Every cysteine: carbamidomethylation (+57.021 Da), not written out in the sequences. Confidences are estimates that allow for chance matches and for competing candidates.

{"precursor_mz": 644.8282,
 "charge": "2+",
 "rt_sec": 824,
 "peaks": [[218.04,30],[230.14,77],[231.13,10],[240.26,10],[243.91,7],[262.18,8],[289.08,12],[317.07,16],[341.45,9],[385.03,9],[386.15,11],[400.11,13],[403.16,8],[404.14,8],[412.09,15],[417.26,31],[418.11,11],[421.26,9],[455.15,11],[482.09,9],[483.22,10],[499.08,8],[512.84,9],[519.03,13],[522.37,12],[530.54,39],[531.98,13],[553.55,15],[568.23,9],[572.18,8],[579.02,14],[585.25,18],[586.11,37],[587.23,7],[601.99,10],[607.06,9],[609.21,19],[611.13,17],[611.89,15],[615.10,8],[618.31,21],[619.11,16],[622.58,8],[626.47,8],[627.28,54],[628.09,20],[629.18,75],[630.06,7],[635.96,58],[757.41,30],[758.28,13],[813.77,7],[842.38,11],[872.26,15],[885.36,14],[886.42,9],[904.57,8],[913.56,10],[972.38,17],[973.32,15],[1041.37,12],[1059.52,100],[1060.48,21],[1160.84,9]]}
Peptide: TQSSQKPDQAAK - confident
Modifications: none
Calculated monoisotopic mass: 1287.6419 Da
Precursor mass error: -0.0 ppm
Cleavages seen: 7 of 11
Protein match: Polyketide synthase PksM (pksM, P40872)
Location: 2285-2296
Taxon: Bacillus subtilis
Stretches of unproven order: T1-Q2, P7-D8, Q9-A10, A11-K12
Peaks accounted for: 218.04 y2 | 417.26 y4 | 629.18 y6 | 757.41 y7 | 885.36 y8 | 972.38 y9 | 1059.52 y10 | 530.54 y10^2 | 230.14 b2 | 317.07 b3 | 404.14 b4 | 872.26 b8 | 400.11 y4-NH3 | 386.15 b4-H2O | 289.08 y3 or a3 | 531.98 y5 or b5 | 635.96 precursor-H2O^2 | 418.11 y4 13C | 630.06 y6 13C | 758.28 y7 13C | 886.42 y8 13C | 1060.48 y10 13C

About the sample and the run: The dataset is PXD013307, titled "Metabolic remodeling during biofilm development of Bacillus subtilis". Origin (species): Bacillus subtilis subsp. subtilis NCIB 3610 = ATCC 6051 = DSM 10. The sample: strain: NCIB 3610; material: pellicle biofilm cells; time: 28 h. Cleavage enzyme: trypsin. Note that fragmentation was by HCD. Fragment tolerance: 0.5 m/z.